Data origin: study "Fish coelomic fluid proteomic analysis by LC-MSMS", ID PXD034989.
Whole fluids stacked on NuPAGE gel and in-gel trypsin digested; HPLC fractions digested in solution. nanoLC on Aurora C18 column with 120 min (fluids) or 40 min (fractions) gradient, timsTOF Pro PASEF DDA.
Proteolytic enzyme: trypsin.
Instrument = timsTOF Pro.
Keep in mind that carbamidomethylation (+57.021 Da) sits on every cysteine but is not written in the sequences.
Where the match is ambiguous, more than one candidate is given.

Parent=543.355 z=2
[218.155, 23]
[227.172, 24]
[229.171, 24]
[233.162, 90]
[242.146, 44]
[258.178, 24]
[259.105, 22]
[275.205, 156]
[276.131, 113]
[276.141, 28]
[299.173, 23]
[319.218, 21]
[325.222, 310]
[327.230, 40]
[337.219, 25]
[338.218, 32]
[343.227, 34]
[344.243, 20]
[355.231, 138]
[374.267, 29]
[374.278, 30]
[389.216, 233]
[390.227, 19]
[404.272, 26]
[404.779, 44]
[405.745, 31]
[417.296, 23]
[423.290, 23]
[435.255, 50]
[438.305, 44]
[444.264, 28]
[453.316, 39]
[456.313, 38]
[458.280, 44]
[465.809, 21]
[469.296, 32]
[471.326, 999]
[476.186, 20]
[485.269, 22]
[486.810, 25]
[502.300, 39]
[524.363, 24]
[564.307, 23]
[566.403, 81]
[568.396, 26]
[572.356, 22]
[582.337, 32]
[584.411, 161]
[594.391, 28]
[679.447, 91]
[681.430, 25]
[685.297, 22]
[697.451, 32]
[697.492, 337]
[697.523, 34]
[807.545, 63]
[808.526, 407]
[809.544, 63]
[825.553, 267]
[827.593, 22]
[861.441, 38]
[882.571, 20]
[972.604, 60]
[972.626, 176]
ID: IFQLLPVKK
P(correct): 0.99
Also possible: none found
Modified residues: none; Chemical formula: C54H92N12O11; Matched intensity: 71%; Bond coverage: 7 of 8; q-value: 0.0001; Precursor neutral mass: 1084.695 Da; Residues whose order the peaks leave open: none
Ions assigned:
m/z 233.16: a2
m/z 258.18: y2-NH3
m/z 275.21: y2
m/z 276.13: internal FQ
m/z 325.22: internal PVK
m/z 355.23: internal QLL
m/z 374.28: y3
m/z 389.22: b3
m/z 438.31: internal LPVK
m/z 453.32: y4-H2O
m/z 471.33: y4
m/z 485.27: b4-NH3
m/z 486.81: y8^2
m/z 502.30: b4
m/z 584.41: y5
m/z 697.49: y6
m/z 808.53: y7-NH3
m/z 825.55: y7
m/z 972.63: y8